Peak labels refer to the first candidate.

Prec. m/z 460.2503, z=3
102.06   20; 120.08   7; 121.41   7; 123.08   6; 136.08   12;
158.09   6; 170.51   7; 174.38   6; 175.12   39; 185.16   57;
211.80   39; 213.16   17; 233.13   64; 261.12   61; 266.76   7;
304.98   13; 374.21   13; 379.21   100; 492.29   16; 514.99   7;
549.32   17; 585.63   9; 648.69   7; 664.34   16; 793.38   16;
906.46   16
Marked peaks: y1 +R at 175.12 | y3 +GF at 379.21 | y4 +I at 492.29 | y5 +G at 549.32 | y6 +N[+0.9840] at 664.34 | y7 +E at 793.38 | y8 +L at 906.46 | b2 +VL at 213.16 | y1-17 at 158.09 | a2 at 185.16 | int. PY-28 at 233.13 | int. PY at 261.12 | int. LPY at 374.21 | imm E at 102.06 | imm F at 120.08 | imm Y at 136.08
Best candidate: VLPYLEN[+0.9840]GIGFR
Est. probability: 0.99
Mods: deamidation on N7; Elemental formula: C65H99N15O18; Precursor mass error: -0.1 ppm; Intensity explained: 82%; Cleavages seen: 8 of 11; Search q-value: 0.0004; Protein: DNA-directed RNA polymerase subunit beta (rpoB, P37870); Residues: 318-329; Species: Bacillus subtilis; Order not shown by the fragments: V1-L2, P3-Y4, G10-F11

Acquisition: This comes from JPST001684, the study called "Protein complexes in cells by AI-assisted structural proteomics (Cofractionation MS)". The sample comes from Bacillus subtilis subsp. subtilis str. 168. The proteins were cleaved with trypsin. Instrument of acquisition: Q Exactive.